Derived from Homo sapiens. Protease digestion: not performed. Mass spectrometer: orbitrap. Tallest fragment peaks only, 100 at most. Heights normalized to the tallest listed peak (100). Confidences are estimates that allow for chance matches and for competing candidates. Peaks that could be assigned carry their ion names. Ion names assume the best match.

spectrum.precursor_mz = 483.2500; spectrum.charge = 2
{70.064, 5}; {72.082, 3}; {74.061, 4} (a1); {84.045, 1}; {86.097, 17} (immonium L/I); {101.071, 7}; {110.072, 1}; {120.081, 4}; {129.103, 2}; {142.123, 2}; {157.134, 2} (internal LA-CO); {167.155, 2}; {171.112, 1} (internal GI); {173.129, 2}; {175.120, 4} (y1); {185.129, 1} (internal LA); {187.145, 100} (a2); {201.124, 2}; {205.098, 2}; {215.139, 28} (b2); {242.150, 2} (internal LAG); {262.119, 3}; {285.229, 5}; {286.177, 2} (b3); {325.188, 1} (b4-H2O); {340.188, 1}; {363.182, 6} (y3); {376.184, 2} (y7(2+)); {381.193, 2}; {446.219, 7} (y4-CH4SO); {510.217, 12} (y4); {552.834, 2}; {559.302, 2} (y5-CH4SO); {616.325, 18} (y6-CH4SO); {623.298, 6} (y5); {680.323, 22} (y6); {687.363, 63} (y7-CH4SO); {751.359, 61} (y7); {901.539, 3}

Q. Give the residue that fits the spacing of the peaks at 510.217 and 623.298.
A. The distance between the peaks is 113.081, which fits the residue mass of leucine or isoleucine (L/I), 113.084.

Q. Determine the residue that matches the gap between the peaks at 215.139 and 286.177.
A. The step is 71.038; alanine (A) has residue mass 71.037 and matches it.

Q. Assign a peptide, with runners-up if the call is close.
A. TLAGIM[+15.9949]GMR
Certainty: near certain

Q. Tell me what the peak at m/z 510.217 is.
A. m/z 510.217 represents y4, namely the last 4 residues (MGMR), charge 1+.

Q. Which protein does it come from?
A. Transmembrane protein 14C (TMEM14C, Q9P0S9), residues 71 to 79.

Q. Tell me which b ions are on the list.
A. b2 and b3.